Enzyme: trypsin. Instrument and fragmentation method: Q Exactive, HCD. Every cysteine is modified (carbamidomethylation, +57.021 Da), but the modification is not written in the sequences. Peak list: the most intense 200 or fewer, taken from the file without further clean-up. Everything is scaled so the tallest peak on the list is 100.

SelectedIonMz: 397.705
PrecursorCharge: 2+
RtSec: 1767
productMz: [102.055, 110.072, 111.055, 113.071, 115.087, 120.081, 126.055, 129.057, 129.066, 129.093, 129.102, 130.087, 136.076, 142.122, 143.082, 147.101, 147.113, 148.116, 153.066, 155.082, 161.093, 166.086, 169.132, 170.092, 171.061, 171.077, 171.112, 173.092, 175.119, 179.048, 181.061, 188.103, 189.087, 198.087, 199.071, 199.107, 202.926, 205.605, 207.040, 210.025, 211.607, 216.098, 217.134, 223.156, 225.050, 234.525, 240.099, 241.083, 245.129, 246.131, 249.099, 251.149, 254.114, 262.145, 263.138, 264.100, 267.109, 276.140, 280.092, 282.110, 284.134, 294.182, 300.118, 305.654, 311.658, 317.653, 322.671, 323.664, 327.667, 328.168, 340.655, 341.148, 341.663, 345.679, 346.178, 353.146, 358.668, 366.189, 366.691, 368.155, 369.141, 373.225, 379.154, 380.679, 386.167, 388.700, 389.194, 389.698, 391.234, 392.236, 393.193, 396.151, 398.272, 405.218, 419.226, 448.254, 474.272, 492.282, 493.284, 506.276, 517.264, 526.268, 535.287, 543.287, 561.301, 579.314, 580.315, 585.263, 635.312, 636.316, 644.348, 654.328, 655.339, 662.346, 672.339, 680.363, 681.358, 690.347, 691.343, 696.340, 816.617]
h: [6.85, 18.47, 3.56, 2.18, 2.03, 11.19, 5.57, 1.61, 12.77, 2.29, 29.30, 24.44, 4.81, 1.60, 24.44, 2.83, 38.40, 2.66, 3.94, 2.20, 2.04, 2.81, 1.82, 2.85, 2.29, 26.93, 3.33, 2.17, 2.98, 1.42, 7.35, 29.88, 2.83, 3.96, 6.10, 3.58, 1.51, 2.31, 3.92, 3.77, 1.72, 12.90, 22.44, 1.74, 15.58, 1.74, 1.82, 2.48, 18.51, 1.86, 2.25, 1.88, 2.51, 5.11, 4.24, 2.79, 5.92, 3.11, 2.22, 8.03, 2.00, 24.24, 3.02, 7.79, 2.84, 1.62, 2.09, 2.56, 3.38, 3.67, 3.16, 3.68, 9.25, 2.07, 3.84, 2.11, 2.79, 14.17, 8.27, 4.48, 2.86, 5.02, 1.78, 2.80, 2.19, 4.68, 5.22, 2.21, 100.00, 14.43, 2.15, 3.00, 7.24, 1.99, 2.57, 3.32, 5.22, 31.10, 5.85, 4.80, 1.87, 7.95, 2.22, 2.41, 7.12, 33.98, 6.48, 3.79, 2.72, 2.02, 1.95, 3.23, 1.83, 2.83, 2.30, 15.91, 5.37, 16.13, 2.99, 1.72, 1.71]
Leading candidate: NTSTPFK, 99%
Mods: none | Molecular formula: C35H55N9O12 | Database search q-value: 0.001 | Protein: Protein C1orf43 (C1orf43, Q9BWL3) | Residues: 141-147 | Order taken from the database: none
Ions assigned: imm F (120.081); y1-H2O (129.102); y1-NH3 (130.087); y1 (147.113); y1 iso1 (148.116); int. TS-CO (161.093); int. TS-H2O (171.077); int. TP-CO (171.112); a2 (188.103); int. TS (189.087); b2-H2O (198.087); b2-NH3 (199.071); int. TP (199.107); b2 (216.098); int. PF-CO (217.134); int. PF (245.129); int. PF iso1 (246.131); y2 (294.182); int. TPF-H2O (328.168); int. TPF (346.178); y3-H2O (373.225); b4-H2O (386.167); parent-H2O²⁺ (388.700); parent-NH3²⁺ (389.194); parent-NH3²⁺ iso1 (389.698); y3 (391.234); y3 iso1 (392.236); y4-H2O (474.272); y4 (492.282); y4 iso1 (493.284); y5-H2O (561.301); y5 (579.314); y5 iso1 (580.315); y6-H2O (662.346); y6 (680.363)